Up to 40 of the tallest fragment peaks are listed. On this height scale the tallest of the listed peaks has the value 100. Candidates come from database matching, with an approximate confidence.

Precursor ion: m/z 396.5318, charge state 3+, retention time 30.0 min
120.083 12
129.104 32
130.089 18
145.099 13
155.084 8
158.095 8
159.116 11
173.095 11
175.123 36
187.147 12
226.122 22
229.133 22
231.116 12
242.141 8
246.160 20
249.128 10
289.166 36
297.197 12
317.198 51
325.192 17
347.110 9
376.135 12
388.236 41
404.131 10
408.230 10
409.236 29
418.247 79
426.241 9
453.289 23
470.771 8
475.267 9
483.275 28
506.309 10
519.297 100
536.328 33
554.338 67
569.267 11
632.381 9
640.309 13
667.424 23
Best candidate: EFVATAC[+57.0215]PHR
Certainty: high, 90%
Modified residues: carbamidomethylation on C7
Molecular formula: C51H78N16O15S
Precursor error: +15.3 ppm
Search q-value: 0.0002
Species: Brochothrix thermosphacta
Neutral mass: 1186.574 Da
Peaks accounted for:
120.083 12 immonium F
129.104 32 ?
130.089 18 ?
145.099 13 ?
155.084 8 ?
158.095 8 y1-17
159.116 11 ?
173.095 11 ?
175.123 36 ?
187.147 12 ?
226.122 22 ?
229.133 22 ?
231.116 12 ?
242.141 8 ?
246.160 20 ?
249.128 10 a2
289.166 36 ?
297.197 12 ?
317.198 51 ?
325.192 17 ?
347.110 9 ?
376.135 12 ?
388.236 41 ?
404.131 10 ?
408.230 10 ?
409.236 29 y3
418.247 79 ?
426.241 9 ?
453.289 23 ?
470.771 8 ?
475.267 9 ?
483.275 28 ?
506.309 10 ?
519.297 100 ?
536.328 33 ?
554.338 67 ?
569.267 11 y4
632.381 9 ?
640.309 13 y5
667.424 23 ?

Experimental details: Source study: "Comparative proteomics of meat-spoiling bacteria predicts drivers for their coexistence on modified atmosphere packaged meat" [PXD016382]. Protease used: trypsin. Which instrument and fragmentation? Q Exactive HF-X and HCD.